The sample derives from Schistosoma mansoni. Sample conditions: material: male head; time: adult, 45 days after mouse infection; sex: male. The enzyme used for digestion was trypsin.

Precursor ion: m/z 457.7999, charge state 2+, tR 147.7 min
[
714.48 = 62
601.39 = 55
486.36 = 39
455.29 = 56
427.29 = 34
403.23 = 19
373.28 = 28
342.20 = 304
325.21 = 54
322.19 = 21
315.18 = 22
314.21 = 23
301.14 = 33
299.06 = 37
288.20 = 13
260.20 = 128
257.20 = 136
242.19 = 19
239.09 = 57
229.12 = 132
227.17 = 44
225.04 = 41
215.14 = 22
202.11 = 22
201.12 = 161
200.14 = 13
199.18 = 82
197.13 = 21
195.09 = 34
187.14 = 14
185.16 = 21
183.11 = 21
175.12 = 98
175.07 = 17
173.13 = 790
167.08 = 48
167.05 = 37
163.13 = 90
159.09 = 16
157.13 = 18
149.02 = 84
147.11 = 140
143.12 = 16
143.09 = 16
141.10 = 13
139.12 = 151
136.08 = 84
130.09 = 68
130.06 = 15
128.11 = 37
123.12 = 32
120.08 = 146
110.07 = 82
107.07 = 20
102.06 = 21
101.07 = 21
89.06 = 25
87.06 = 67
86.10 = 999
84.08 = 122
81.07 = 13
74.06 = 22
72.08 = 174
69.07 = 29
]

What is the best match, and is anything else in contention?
{"SLIDLIIK": 0.99}

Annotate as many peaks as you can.
imm(K-NH3) 84.08; imm(L/I) 86.10; y1-NH3 130.09; y1 147.11; a2 173.13; b2-H2O 183.11; int. LI-CO 199.18; b2 201.12; int. LI 227.17; int. ID 229.12; y2-H2O 242.19; y2 260.20; b3 314.21; int. LID 342.20; y3 373.28; int. LIDL 455.29; y4 486.36; y5 601.39; y6 714.48

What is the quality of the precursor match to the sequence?
Error in ppm: +0.5 (calculated m/z 457.7997).

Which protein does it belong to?
Translation initiation factor eIF2B subunit beta (A0A3Q0KCL1), residues 37 to 44.

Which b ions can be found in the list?
b2 and b3.

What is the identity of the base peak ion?
The identity of the m/z 86.10 peak is imm(L/I): the immonium ion of leucine or isoleucine.